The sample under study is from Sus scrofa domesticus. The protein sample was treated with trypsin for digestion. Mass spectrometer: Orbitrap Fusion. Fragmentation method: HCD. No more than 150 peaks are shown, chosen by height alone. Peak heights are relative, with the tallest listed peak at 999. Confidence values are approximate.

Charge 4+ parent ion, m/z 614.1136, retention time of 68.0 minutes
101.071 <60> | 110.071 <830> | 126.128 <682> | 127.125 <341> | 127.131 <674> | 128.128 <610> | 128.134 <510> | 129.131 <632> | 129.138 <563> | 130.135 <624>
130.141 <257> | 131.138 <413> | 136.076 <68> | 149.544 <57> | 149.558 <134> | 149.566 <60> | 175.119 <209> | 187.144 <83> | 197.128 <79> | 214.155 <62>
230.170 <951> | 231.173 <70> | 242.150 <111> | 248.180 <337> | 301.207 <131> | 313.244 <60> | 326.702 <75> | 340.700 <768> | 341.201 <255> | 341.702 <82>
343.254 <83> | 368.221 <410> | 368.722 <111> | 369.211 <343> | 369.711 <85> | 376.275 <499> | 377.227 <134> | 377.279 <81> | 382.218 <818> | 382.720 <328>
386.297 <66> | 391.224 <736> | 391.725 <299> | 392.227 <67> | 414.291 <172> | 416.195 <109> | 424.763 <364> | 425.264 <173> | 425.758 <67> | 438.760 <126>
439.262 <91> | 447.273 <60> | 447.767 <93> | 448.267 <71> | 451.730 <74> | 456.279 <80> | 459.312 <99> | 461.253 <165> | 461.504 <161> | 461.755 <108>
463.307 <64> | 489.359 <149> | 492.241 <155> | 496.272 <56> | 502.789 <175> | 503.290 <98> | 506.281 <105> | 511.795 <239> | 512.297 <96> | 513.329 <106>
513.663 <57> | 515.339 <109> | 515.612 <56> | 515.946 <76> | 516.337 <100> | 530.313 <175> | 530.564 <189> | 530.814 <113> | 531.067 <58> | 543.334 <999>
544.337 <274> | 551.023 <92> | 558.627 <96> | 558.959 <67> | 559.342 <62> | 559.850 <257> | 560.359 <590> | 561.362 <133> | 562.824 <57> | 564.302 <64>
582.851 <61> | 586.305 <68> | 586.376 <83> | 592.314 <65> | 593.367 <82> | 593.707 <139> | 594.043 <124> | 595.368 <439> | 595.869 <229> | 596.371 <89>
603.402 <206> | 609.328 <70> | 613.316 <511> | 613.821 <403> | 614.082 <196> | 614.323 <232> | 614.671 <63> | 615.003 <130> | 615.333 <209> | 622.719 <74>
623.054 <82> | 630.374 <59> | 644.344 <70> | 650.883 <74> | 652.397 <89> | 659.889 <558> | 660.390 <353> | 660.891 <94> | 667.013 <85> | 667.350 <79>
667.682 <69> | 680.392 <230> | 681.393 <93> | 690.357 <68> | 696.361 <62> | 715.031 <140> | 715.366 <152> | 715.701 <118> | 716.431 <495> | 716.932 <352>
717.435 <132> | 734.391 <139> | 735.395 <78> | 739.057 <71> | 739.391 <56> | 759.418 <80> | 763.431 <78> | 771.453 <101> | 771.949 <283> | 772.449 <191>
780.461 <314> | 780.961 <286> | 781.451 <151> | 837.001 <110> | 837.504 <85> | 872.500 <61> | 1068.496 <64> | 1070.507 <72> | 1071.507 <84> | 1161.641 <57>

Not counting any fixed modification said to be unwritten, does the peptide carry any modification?
Yes. Reportable: a TMT 6/10/11-plex tag on the N-terminus, a TMT 6/10/11-plex tag on K13 and a TMT 6/10/11-plex tag on K16.

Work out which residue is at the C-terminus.
K (lysine).

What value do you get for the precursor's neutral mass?
Multiplying (m/z − 1.00728) by 4 gives a neutral mass of 2452.425 Da.

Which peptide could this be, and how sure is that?
(tmt)-AIEHTLQLEASNK(tmt)PSK(tmt), near certain

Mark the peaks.
101.071 imm Q, 110.071 imm H, 126.128 tag reporter, 127.125 tag reporter, 127.131 tag reporter, 128.128 tag reporter, 128.134 tag reporter, 129.131 tag reporter, 129.138 tag reporter, 130.135 tag reporter, 130.141 tag reporter, 131.138 tag reporter, 214.155 internal LQ-CO, 230.170 intact tag, 231.173 intact tag M+1, 242.150 internal LQ, 301.207 b1, 340.700 b4^2, 341.201 b4^2 M+1, 341.702 b4^2 M+2, 376.275 y1, 377.279 y1 M+1, 382.218 b5-H2O^2, 382.720 b5-H2O^2 M+1, 386.297 a2, 391.224 b5^2, 391.725 b5^2 M+1, 392.227 b5^2 M+2, 414.291 b2, 438.760 b6-H2O^2, 439.262 b6-H2O^2 M+1, 447.767 b6^2, 448.267 b6^2 M+1, 456.279 internal TLQL, 459.312 y4^2, 463.307 y2, 502.789 b7-H2O^2, 503.290 b7-H2O^2 M+1, 511.795 b7^2, 512.297 b7^2 M+1, 515.339 a3, 516.337 y5^2, 543.334 b3, 544.337 b3 M+1, 559.342 internal SNK(tmt), 559.850 y6^2, 560.359 y3, 561.362 y3 M+1, 595.368 y7^2, 595.869 y7^2 M+1, 596.371 y7^2 M+2, 630.374 internal ASNK(tmt), 650.883 y8-H2O^2, 652.397 a4, 659.889 y8^2, 660.390 y8^2 M+1, 660.891 y8^2 M+2, 680.392 b4, 681.393 b4 M+1, 716.431 y9^2, 716.932 y9^2 M+1, 717.435 y9^2 M+2, 763.431 b5-H2O, 771.453 y10-H2O^2, 771.949 y10-NH3^2, 772.449 y10-NH3^2 M+1, 780.461 y10^2, 780.961 y10^2 M+1, 837.001 y11^2, 837.504 y11^2 M+1

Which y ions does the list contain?
y1, y2, y3, y4, y5, y6, y7, y8, y9, y10 and y11.

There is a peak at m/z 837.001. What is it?
At m/z 837.001: y11^2, corresponding to the last 11 residues (LQLEASNKPSK), charge 2+.

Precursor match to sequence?
The calculated m/z equals 614.1137; accordingly, the error equals -0.2 ppm.